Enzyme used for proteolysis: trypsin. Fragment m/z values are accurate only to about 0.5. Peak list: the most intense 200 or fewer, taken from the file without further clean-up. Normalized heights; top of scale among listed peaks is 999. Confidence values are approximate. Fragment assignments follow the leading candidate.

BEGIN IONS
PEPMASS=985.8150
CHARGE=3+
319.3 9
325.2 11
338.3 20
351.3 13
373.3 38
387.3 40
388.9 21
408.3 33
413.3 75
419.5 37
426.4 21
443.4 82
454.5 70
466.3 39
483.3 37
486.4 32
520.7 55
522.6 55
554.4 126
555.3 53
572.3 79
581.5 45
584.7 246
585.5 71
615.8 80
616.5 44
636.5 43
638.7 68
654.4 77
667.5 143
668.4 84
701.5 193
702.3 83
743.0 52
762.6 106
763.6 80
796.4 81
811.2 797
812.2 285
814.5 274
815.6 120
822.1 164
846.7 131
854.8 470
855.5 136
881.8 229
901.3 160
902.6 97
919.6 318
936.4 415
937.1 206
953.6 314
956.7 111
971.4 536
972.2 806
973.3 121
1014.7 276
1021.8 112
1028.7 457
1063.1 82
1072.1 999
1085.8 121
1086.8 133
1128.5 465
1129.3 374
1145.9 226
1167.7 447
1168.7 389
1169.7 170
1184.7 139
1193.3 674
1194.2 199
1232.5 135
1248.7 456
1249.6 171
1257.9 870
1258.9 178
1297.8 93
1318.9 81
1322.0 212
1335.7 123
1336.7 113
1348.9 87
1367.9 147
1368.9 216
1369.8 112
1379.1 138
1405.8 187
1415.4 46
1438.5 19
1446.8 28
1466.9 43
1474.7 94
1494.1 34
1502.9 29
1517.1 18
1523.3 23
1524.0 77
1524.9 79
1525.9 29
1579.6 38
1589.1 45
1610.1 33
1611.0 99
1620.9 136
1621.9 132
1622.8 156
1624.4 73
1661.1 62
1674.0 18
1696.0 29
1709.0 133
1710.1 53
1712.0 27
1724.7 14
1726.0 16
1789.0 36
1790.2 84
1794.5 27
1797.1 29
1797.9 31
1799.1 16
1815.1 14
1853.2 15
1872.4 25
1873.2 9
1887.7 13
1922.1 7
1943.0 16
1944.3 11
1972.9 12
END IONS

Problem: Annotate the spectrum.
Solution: y(5) at 667.5, y(9) at 1167.7, y(9)++ at 584.7, y(11) +AE at 1367.9, y(12) +V at 1466.9, y(13) +G at 1524.0, y(13)++ at 762.6, y(14) +P at 1620.9, y(14)++ at 811.2, y(15)++ +S at 854.8, y(16)++ +Y at 936.4, y(17)++ +A at 971.4, y(20)++ +LSL at 1128.5, b(4) at 443.4, b(5) +E at 572.3, b(6) +E at 701.5, b(7) +L at 814.5, b(9) +SL at 1014.7, b(10) +A at 1085.8, b(11) +Y at 1248.7, b(12) +S at 1335.7, b(15) +PGV at 1589.1, b(17) +AE at 1789.0, y(3)-H2O at 373.3, b(4)-NH3 at 426.4, b(12)-NH3 at 1318.9, y(4) or b(5)-H2O at 554.4, b(6) 13C at 702.3, b(7) 13C at 815.6, y(9) 13C at 1168.7, b(11) 13C at 1249.6, b(12) 13C at 1336.7, y(13) 13C at 1524.9, y(14) 13C at 1621.9

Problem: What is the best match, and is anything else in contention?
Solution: VTNKEELSLAYSPGVAEPC[Carbamidomethyl]KDIYEDK - secure

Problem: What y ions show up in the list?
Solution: y5, y9, y11, y12, y13, y14, y15, y16, y17 and y20.

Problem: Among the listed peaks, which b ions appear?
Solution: b4, b5, b6, b7, b9, b10, b11, b12, b15 and b17.

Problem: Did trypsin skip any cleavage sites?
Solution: The chain stayed uncut after K4 and K20, which makes 2.

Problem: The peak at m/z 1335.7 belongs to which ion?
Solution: The annotation at m/z 1335.7 is b(12), which stands for the first 12 residues (VTNKEELSLAYS), charge 1+.